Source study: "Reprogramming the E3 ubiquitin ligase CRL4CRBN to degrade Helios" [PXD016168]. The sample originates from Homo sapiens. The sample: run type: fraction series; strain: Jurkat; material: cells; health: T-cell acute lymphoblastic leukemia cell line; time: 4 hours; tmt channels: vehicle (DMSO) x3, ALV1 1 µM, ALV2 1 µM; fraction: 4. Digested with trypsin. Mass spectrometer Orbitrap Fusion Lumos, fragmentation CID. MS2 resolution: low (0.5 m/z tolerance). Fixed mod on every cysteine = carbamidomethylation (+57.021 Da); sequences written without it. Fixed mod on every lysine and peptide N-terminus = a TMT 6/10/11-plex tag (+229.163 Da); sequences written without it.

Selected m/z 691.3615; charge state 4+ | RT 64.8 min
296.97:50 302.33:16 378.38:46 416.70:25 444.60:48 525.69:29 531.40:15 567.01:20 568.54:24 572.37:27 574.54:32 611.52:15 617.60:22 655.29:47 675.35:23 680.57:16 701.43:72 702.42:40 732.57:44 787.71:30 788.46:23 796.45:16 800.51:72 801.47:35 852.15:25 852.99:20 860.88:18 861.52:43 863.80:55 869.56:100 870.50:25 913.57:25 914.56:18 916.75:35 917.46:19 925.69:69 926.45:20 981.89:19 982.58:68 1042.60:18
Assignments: 302.33 is y3^2+, 567.01 is y7^2+, 796.45 is y11^2+, 531.40 is y11^3+, 860.88 is y12^2+, 574.54 is y12^3+, 925.69 is y13^2+, 617.60 is y13^3+, 981.89 is y14^2+, 655.29 is y14^3+, 572.37 is b3, 701.43 is b4, 800.51 is b5, 913.57 is b6, 1042.60 is b7, 863.80 is b18^3+, 852.15 is y12-18^2+, 732.57 is y4 or y10^2+, 702.42 is b4 13C, 801.47 is b5 13C, 914.56 is b6 13C
Plausible peptides:
1. TIQEVLEEQSEDEDREAKR	99%
Modified residues: only the fixed ones
Elemental formula: C109[13C]8H194N30[15N]2O44
Calculated monoisotopic mass: 2761.4136 Da
Share of listed intensity explained: 52%
Backbone bonds with an ion: 9 of 18
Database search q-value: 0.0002
Observed mass: 2761.417 Da
Residues the ladder does not order: T1-Q3, Q9-D12, E13-E16, A17-K18